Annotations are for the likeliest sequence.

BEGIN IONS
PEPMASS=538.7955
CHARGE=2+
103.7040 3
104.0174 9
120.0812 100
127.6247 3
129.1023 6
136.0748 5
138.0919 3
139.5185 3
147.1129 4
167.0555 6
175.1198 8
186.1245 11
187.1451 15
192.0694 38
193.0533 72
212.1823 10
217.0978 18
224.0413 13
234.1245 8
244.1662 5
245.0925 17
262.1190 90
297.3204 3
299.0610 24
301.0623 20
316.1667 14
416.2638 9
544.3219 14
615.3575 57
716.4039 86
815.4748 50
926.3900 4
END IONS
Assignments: [(175.1198, "y1+ +R"), (416.2638, "y3+ +QI"), (544.3219, "y4+ +Q"), (615.3575, "y5+ +A"), (716.4039, "y6+ +T"), (815.4748, "y7+ +V"), (262.1190, "b2+ +FN"), (245.0925, "b2-NH3+"), (234.1245, "a2+"), (120.0812, "Imm-F")]
Best candidate: FNVTAQQIR (firm, 99%)
Molecular formula: C47H77N15O14; Theoretical neutral mass: 1075.5774 Da; Mass error: -0.9 ppm; Share of listed intensity explained: 60%; Backbone bonds with an ion: 6 of 8; Protein match: Peptidoglycan endopeptidase LytF (lytF, O07532); Location: 324-332; Precursor neutral mass: 1075.576 Da; Stretches of unproven order: F1-N2, Q7-I8

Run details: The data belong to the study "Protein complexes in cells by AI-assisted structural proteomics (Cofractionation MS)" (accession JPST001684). Sample source (organism): Bacillus subtilis subsp. subtilis str. 168. Experimental condition: strain: 168. The digestion used trypsin. For these measurements the instrument was Q Exactive.